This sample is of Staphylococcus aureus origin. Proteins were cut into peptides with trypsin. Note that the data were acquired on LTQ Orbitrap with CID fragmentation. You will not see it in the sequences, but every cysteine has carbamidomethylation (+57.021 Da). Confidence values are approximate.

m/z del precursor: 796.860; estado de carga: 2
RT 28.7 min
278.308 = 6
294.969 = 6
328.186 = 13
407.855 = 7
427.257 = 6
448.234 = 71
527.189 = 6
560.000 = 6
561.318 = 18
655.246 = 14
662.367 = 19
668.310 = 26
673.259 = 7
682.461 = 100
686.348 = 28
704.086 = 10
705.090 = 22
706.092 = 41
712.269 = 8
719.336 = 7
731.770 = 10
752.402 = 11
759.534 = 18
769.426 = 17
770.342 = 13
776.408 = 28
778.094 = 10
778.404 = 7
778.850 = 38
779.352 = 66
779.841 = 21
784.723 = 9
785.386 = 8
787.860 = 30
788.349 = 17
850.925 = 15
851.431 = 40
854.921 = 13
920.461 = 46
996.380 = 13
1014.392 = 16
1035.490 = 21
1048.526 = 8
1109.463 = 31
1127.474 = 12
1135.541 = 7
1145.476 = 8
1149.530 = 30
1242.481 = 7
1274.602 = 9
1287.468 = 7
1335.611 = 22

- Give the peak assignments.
  448.234 y3; 561.318 y4; 655.246 b5-H2O; 662.367 y5; 668.310 y11(2+); 673.259 b5; 712.269 b6-H2O; 776.408 y6; 787.860 prec-H2O(2+); 788.349 prec-NH3(2+); 920.461 y8; 1014.392 b9-H2O; 1035.490 y9; 1127.474 b10-H2O; 1145.476 b10; 1149.530 y10; 1335.611 y11

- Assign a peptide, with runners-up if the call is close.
  EQWNDGSNTLCIR - 99%

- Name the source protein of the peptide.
  Arginine deiminase (arcA, P63553), residues 348 to 360.

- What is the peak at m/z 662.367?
  mz=662.367; ion=y5; description=the last 5 residues (TLCIR), charge 1+

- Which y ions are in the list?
  y3, y4, y5, y6, y8, y9, y10 and y11.

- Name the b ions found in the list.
  b5 and b10.